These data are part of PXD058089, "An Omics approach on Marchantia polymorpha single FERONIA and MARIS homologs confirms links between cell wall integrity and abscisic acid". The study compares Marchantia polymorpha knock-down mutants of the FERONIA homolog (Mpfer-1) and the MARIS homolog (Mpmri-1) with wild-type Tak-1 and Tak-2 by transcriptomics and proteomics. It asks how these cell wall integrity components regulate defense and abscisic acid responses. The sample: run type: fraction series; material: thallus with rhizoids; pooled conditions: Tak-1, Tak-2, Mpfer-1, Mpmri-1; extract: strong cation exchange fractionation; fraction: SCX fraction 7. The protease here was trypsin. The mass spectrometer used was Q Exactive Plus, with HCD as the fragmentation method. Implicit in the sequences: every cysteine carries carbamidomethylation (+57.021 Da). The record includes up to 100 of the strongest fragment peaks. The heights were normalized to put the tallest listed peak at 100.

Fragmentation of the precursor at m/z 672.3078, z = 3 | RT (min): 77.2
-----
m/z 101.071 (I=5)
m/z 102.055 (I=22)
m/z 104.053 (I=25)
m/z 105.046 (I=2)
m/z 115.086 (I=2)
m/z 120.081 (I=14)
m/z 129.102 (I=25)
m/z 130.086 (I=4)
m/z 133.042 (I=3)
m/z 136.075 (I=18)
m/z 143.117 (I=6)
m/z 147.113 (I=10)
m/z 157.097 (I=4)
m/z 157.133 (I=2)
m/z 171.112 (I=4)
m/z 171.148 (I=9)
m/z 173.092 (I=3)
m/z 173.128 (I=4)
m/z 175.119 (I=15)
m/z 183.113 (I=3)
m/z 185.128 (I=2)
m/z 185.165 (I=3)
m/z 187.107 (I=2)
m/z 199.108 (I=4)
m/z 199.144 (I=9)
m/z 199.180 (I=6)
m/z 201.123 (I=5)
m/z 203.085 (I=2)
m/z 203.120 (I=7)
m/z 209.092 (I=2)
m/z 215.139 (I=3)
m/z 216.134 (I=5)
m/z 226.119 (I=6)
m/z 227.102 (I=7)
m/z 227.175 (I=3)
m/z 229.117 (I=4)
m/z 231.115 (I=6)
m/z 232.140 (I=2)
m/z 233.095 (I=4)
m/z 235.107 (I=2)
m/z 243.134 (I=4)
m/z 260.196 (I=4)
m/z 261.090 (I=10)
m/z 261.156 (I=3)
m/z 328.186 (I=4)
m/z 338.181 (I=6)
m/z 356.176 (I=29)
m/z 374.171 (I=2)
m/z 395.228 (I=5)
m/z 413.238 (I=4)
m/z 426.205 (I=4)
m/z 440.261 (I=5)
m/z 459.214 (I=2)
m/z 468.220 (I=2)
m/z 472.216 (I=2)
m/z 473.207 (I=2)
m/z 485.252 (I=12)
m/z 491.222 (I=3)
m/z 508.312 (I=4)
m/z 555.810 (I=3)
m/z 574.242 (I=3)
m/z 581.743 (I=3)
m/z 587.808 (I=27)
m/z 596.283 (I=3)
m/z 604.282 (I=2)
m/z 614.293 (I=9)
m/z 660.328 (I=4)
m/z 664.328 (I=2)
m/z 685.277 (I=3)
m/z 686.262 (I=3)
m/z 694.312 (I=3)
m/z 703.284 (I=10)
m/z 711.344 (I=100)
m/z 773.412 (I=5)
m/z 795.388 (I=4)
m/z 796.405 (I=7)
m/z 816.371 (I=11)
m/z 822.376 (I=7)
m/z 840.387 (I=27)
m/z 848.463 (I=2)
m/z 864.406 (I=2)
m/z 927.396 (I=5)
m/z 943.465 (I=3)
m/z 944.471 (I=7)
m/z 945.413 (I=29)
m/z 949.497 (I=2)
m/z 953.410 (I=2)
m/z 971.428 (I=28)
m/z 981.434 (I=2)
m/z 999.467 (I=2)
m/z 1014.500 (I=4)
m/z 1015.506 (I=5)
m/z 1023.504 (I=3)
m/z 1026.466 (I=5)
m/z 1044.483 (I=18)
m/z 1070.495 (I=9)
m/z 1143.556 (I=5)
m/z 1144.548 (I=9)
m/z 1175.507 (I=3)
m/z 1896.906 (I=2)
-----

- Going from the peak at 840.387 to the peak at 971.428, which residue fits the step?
  Measured gap 131.041 versus residue mass 131.040: a match to methionine (M).

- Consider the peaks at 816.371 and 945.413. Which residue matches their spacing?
  It works out to 129.042, which fits glutamate (E) (residue mass 129.043).

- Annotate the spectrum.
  [(102.055, "E immonium"), (104.053, "M immonium"), (120.081, "F immonium"), (136.075, "Y immonium"), (173.092, "b3++"), (175.119, "y1"), (199.108, "b2-NH3"), (201.123, "internal EV-CO"), (203.120, "internal VM-CO"), (209.092, "internal EP-H2O"), (215.139, "internal EL-CO"), (216.134, "b2"), (227.102, "internal EP"), (229.117, "internal EV"), (231.115, "internal VM"), (233.095, "internal ME-CO"), (243.134, "internal EL"), (261.090, "internal ME"), (338.181, "y2"), (356.176, "y5++"), (374.171, "internal PEF"), (459.214, "b4"), (468.220, "y3-NH3"), (473.207, "b8++"), (485.252, "y3"), (574.242, "b5"), (596.283, "y4-H2O"), (614.293, "y4"), (685.277, "b6-H2O"), (686.262, "b6-NH3"), (694.312, "y5-NH3"), (703.284, "b6"), (711.344, "y5"), (816.371, "b7"), (822.376, "y6-H2O"), (840.387, "y6"), (927.396, "b8-H2O"), (945.413, "b8"), (953.410, "y7-H2O"), (971.428, "y7"), (1026.466, "b9-H2O"), (1044.483, "b9"), (1070.495, "y8")]

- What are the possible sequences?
  SKENDELEVMEPEFYR
Confidence: 0.99

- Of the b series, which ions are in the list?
  b2, b3, b4, b5, b6, b7, b8 and b9.

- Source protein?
  SET domain-containing protein (Mp_7g10810, A0AAF6BY81), residues 88 to 103; it is shared, with other genes numbering 1.

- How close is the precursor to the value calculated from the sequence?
  The theoretical m/z is 672.3069, which gives an error of +1.3 ppm.